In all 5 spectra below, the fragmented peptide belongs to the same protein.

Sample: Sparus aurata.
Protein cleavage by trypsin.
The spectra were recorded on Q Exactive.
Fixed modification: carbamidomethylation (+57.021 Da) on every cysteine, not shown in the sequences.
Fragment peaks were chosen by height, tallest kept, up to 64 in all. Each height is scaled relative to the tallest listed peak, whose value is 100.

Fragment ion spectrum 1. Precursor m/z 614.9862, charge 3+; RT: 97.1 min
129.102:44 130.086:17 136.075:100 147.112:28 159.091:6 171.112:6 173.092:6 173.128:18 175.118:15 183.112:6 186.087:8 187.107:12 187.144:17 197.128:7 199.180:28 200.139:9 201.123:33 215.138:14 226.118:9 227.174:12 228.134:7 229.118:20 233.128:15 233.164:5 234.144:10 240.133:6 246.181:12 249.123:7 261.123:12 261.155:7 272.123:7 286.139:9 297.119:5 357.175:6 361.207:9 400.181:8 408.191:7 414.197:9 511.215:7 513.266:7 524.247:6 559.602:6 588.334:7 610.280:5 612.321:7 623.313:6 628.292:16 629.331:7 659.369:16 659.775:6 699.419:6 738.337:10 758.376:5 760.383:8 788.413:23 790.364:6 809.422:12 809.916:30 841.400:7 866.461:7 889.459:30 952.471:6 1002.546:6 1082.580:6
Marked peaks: {"y1-H2O": 129.102, "y1-NH3": 130.086, "y1": 147.112, "internal GAG": 186.087, "a2": 201.123, "internal AGV": 228.134, "b2": 229.118, "y2": 246.181, "internal GVD": 272.123, "b3": 286.139, "b4": 357.175, "y3": 361.207, "b5": 414.197, "b6": 513.266, "y5": 588.334, "b7-H2O": 610.280, "b7": 628.292, "y6": 659.369, "y7": 788.413, "b9": 841.400, "y8": 889.459, "y9": 1002.546}
Leading candidate: VEGAGVDVNLTEANIDVK (confident, 99%)

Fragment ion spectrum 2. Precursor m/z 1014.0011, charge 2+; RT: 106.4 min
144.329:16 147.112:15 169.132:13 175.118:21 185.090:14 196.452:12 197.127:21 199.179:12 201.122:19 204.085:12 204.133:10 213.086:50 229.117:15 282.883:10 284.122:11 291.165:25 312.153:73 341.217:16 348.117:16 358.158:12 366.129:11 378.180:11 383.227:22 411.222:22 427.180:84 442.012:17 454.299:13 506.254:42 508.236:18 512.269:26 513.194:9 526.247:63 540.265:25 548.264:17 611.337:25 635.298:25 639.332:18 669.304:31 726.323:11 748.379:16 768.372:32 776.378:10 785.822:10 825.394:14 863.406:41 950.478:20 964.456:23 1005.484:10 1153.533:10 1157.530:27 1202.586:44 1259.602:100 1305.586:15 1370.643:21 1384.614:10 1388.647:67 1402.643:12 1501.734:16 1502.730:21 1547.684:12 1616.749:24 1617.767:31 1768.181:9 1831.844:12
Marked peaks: {"y1": 147.112, "a2": 169.132, "internal PD-CO": 185.090, "b2": 197.127, "internal DI-CO": 201.122, "y2": 204.133, "internal PD": 213.086, "internal DI": 229.117, "internal EGP": 284.122, "y3": 291.165, "b3": 312.153, "internal DIE": 358.158, "a4": 383.227, "b4": 411.222, "internal PDVD": 427.180, "y5": 506.254, "b5-H2O": 508.236, "b5": 526.247, "internal PDVDI": 540.265, "a6": 611.337, "y6": 635.298, "b6": 639.332, "internal PDVDIE": 669.304, "y7": 748.379, "b7": 768.372, "b8": 825.394, "y8": 863.406, "y18^2": 964.456, "precursor-NH3^2": 1005.484, "y11": 1202.586, "y12": 1259.602, "y13-H2O": 1370.643, "y13": 1388.647, "y14": 1501.734, "y14 M+1": 1502.730, "y15": 1616.749}
Leading candidate: VPDVDIEGPEIDIESQSGK (fairly confident, 90%)

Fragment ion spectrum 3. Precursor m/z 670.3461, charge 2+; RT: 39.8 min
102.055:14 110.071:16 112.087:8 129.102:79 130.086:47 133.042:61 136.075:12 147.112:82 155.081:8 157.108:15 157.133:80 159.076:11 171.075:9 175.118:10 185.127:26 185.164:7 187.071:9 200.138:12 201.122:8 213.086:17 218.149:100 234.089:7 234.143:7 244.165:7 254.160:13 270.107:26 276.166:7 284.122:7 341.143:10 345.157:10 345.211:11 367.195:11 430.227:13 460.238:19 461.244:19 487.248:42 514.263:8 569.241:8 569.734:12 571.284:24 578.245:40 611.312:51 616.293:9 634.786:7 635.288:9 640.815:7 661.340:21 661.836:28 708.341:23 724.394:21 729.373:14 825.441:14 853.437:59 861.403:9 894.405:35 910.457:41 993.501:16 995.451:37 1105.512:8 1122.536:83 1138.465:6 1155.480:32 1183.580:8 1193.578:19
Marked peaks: {"immonium E": 102.055, "immonium R-NH3": 112.087, "y1-H2O": 129.102, "y1-NH3": 130.086, "y1": 147.112, "internal GP": 155.081, "internal EG-CO": 159.076, "internal EG": 187.071, "y2-H2O": 200.138, "y2-NH3": 201.122, "internal PD": 213.086, "y2": 218.149, "b2": 254.160, "internal GPD": 270.107, "internal EGP": 284.122, "internal GPDA": 341.143, "y4": 430.227, "y5": 487.248, "b5": 611.312, "y6": 616.293, "precursor-H2O^2": 661.340, "precursor-NH3^2": 661.836, "b6": 724.394, "y7": 729.373, "a7": 825.441, "b7": 853.437, "b8": 910.457, "b10-NH3": 1105.512, "b10": 1122.536, "y11": 1183.580, "b11": 1193.578}
Leading candidate: RPEIDIEGPDAK (confident, 99%)

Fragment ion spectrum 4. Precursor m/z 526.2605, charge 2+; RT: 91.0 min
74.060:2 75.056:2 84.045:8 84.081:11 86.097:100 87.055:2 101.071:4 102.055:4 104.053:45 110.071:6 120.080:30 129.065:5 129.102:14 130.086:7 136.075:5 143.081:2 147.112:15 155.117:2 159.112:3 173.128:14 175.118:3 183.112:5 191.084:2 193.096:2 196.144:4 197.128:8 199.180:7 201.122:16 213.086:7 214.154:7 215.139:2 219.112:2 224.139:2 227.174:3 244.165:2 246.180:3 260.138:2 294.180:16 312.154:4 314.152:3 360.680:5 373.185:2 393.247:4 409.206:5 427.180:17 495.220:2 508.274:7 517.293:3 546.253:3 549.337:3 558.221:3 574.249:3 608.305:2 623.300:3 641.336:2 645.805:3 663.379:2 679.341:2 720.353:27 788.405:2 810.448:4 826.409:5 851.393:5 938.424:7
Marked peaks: {"immonium K-NH3": 84.081, "immonium L/I": 86.097, "immonium M": 104.053, "immonium F": 120.080, "y1-H2O": 129.102, "y1-NH3": 130.086, "y1": 147.112, "a2": 173.128, "b2-H2O": 183.112, "b2": 201.122, "internal PD": 213.086, "y2": 294.180, "y5^2": 312.154, "b3-H2O": 314.152, "y6^2": 360.680, "y3": 409.206, "internal PDVD": 427.180, "y4": 508.274, "internal PDVDF": 574.249, "y5": 623.300, "y6": 720.353, "y7": 851.393, "y8": 938.424}
Leading candidate: ISMPDVDFK (confident, 99%)
Apparently also in the isolation window: QIFNGVFVK (2+), giving y2 246.180, y3 393.247, y5 549.337, y6 663.379, y7 810.448

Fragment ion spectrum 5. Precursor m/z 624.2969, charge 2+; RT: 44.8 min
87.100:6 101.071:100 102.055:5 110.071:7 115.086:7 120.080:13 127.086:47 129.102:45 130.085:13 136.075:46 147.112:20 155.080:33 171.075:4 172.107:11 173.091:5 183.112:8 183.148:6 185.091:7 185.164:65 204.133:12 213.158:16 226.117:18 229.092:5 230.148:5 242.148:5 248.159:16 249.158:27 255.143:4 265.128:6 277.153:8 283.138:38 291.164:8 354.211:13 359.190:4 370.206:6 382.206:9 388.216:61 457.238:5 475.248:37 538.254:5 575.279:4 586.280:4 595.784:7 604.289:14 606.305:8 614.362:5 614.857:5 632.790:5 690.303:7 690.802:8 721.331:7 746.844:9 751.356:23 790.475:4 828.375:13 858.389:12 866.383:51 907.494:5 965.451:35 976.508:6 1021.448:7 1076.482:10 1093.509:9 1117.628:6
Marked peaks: {"immonium Q": 101.071, "immonium E": 102.055, "immonium F": 120.080, "a2": 127.086, "y1-H2O": 129.102, "y1-NH3": 130.085, "y1": 147.112, "b2": 155.080, "internal SP": 185.091, "y2": 204.133, "internal PQ": 226.117, "a3": 255.143, "b3-H2O": 265.128, "b3": 283.138, "y3": 291.164, "a4": 354.211, "y4-H2O": 370.206, "b4": 382.206, "y4": 388.216, "y5-H2O": 457.238, "y5": 475.248, "y10-H2O^2": 538.254, "y6-H2O": 586.280, "y11^2": 595.784, "y6": 604.289, "y7": 751.356, "y8": 866.383, "y9": 965.451, "y10-NH3": 1076.482, "y10": 1093.509}
Leading candidate: GPQVDFESPSGK (confident, 99%)
Apparently also in the isolation window: VIYLDDKYHDTQETK (3+), giving b2 213.158, y2 248.159, y5 606.305, y6 721.331, y7 858.389, y8 1021.448

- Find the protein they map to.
  AHNAK nucleoprotein (AHNAK, A0A671VWS5).